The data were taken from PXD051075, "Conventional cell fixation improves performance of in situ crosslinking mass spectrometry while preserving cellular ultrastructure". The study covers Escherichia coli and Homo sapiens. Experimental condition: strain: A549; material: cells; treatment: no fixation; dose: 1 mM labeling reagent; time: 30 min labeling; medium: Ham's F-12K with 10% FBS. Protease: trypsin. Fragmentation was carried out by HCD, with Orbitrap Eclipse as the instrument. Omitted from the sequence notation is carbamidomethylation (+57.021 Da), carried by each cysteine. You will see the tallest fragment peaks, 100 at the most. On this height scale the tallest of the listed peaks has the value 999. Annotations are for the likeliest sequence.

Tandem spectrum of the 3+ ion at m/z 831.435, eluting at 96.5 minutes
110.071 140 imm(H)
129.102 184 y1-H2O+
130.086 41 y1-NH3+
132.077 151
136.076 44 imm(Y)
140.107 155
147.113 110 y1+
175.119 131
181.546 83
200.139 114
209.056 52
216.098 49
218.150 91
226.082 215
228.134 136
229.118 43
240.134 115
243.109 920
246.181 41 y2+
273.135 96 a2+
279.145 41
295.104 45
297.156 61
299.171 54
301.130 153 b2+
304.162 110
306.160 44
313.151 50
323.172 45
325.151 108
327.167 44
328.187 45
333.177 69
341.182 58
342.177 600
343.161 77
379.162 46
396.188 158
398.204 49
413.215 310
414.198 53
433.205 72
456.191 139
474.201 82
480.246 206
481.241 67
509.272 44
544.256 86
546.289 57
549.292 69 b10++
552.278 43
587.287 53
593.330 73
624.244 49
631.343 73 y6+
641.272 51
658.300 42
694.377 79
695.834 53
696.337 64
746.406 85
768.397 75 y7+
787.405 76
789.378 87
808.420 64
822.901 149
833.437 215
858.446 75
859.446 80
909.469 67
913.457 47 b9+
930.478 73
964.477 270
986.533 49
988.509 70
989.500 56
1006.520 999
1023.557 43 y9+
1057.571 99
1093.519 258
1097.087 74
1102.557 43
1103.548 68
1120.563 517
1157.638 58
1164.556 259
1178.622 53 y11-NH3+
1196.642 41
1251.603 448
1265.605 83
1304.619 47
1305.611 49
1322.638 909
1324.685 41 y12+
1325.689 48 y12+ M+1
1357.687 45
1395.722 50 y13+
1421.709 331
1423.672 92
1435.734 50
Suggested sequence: HYGGLTGLNK(+56.03)AETAAK(+56.03)HGEAQVK - 0.40
Neutral mass: 2491.283 Da